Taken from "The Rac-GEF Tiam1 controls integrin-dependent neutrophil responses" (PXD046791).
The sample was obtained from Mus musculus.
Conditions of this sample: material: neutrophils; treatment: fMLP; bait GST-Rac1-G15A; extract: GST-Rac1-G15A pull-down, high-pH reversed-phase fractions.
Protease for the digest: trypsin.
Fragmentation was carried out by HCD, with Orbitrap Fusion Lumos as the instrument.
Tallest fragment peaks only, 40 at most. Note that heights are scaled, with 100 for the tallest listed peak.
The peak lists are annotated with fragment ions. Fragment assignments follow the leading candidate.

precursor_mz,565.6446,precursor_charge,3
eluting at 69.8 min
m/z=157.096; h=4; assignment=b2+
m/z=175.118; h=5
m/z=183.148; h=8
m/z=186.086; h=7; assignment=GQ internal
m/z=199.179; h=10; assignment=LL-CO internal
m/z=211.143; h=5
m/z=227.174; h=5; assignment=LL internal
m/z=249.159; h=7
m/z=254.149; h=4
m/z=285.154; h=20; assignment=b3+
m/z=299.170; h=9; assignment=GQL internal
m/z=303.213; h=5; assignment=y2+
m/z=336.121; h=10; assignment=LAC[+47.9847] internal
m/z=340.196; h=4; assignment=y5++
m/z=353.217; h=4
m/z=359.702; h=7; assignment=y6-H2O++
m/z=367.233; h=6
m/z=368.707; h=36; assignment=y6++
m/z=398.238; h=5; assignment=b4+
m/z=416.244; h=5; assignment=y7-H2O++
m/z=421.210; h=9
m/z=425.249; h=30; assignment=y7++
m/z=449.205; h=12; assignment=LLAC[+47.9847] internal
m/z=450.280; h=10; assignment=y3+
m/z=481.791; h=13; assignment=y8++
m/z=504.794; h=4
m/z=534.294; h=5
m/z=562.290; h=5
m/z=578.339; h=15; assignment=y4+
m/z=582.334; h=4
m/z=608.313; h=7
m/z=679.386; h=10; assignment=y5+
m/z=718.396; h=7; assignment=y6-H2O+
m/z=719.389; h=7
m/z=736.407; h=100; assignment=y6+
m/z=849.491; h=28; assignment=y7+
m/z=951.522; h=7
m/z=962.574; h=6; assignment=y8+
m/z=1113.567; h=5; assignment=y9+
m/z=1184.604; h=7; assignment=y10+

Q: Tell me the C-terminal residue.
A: K, lysine.

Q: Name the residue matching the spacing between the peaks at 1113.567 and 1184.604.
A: The match is alanine (A): gap 71.037, residue mass 71.037.

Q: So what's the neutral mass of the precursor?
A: 1693.912 Da [(m/z − 1.00728) × 3].

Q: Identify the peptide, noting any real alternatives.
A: VGQLLAC[+47.9847]LIGTQFRK [90%]

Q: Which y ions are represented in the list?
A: y2, y3, y4, y5, y6, y7, y8, y9 and y10.

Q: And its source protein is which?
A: Myeloperoxidase (Mpo, P11247), residues 631 to 645.

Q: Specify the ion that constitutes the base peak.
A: The signal at m/z 736.407 is annotated y6+: the last 6 residues (GTQFRK), charge 1+.

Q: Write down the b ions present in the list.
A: b2, b3 and b4.